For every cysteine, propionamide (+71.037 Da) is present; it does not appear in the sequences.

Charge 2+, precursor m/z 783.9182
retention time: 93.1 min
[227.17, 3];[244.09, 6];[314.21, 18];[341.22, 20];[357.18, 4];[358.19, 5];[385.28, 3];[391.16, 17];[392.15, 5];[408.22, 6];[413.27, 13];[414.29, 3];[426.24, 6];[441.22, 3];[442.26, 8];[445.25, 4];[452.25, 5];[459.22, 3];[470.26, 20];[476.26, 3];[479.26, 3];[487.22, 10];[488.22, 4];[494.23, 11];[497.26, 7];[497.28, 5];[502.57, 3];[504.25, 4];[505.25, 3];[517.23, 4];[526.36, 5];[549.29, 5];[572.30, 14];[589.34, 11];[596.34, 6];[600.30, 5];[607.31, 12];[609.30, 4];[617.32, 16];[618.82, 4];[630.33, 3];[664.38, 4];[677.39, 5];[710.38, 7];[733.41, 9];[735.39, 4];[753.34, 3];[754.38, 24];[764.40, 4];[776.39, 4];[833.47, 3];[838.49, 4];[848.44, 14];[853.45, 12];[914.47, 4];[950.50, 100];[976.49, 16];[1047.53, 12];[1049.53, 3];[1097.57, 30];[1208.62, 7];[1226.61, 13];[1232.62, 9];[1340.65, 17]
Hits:
1. LLNEFPVFITMDK | near certain, 99%
Modifications: none
Theoretical neutral mass: 1565.8164 Da
Matched intensity: 56%
Cleavages seen: 8 of 12
Order not shown by the fragments: T10-K13
Peak identities: y4+ = 494.23, y5+ +I = 607.31, y6+ +F = 754.38, y7+ +V = 853.45, y8+ +P = 950.50, y9+ +F = 1097.57, y9++ = 549.29, y10+ +E = 1226.61, y11+ +N = 1340.65, b2+ +LL = 227.17, b3+ +N = 341.22, b4+ +E = 470.26, b5+ +F = 617.32, b4-H2O+ = 452.25, b5-NH3+ = 600.30, a4+ = 442.26, a5+ = 589.34, internal NE = 244.09, internal NEF = 391.16

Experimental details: The specimen is from Homo sapiens. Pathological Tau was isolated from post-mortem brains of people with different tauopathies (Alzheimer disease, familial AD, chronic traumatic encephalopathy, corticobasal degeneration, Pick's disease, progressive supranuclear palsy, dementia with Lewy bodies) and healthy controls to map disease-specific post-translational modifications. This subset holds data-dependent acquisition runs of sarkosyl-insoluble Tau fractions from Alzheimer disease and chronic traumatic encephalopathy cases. Recorded for this sample: material: cerebral cortex; clinical group: chronic traumatic encephalopathy; extract: sarkosyl-insoluble fraction. Proteins were cut into peptides with trypsin. The mass spectrometer used for acquisition was timsTOF Pro.